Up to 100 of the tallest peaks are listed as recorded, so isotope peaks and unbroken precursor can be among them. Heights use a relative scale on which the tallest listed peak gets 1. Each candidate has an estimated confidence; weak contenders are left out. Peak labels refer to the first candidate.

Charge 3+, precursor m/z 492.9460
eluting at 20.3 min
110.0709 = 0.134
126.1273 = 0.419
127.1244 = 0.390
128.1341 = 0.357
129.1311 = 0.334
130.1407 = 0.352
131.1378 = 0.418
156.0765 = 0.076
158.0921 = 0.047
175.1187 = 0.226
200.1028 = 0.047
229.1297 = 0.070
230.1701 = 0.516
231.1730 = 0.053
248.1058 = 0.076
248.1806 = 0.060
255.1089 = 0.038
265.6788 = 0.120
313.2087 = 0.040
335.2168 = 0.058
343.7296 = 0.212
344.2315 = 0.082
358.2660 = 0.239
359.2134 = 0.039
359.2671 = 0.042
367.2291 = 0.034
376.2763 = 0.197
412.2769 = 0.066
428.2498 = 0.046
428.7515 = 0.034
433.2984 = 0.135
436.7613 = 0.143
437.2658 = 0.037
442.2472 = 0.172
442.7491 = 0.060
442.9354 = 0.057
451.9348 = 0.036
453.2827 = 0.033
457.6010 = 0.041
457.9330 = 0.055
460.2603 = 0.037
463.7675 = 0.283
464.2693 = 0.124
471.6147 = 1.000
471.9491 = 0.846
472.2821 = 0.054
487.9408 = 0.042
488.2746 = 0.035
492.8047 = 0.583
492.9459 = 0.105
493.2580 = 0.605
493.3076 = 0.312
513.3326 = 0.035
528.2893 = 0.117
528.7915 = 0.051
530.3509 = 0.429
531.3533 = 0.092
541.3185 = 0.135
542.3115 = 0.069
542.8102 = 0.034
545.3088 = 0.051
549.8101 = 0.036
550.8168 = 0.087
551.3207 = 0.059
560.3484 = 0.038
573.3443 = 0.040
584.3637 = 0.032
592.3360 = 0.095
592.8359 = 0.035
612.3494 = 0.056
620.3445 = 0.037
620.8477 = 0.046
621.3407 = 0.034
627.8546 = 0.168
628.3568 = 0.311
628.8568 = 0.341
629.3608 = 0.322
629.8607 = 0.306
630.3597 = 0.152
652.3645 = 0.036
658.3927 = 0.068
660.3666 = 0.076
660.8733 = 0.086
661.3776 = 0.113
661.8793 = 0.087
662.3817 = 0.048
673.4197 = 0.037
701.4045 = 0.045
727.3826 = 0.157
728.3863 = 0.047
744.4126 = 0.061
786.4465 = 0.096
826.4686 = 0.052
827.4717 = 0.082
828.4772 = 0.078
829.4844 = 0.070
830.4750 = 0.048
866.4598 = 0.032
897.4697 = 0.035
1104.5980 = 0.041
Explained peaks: 376.2763 = y1 +K(tmt), 433.2984 = y2 +G, 530.3509 = y3 +P, 265.6788 = y3²⁺, 343.7296 = y4²⁺ +R, 436.7613 = y6²⁺ +AD, 550.8168 = y8²⁺ +VE, 358.2660 = y1-H2O, 335.2168 = y4-NH3²⁺, 428.2498 = y6-NH3²⁺, 412.2769 = b2-CH4SO, 541.3185 = b3-CH4SO, 727.3826 = b5-CH4SO, 471.6147 = p-CH4SO³⁺, 492.9459 = p³⁺, 230.1701 = intact tag, 126.1273 = reporter, 127.1244 = reporter, 128.1341 = reporter, 129.1311 = reporter, 130.1407 = reporter, 131.1378 = reporter, 231.1730 = intact tag isotope, 344.2315 = y4²⁺ isotope, 359.2671 = y1-H2O isotope, 428.7515 = y6-NH3²⁺ isotope, 437.2658 = y6²⁺ isotope, 471.9491 = p-CH4SO³⁺ isotope, 472.2821 = p-CH4SO³⁺ 2nd isotope, 531.3533 = y3 isotope, 551.3207 = y8²⁺ isotope, 728.3863 = b5-CH4SO isotope
Potential peptides:
  (tmt)-M(ox)VEADRPGK(tmt) | firm, 99%
Elemental formula: C57[13C]8H111N15[15N]2O19S; Monoisotopic mass: 1475.8172 Da; Precursor mass error: -0.7 ppm; Matched intensity: 51%; Backbone bonds with an ion: 6 of 8; Precursor neutral mass: 1475.816 Da; Order not shown by the fragments: V2-E3, A4-D5

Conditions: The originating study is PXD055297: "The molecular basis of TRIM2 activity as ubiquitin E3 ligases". The study covers Homo sapiens and Mus musculus. Enzyme used for proteolysis: trypsin. Peptide fragmentation: HCD.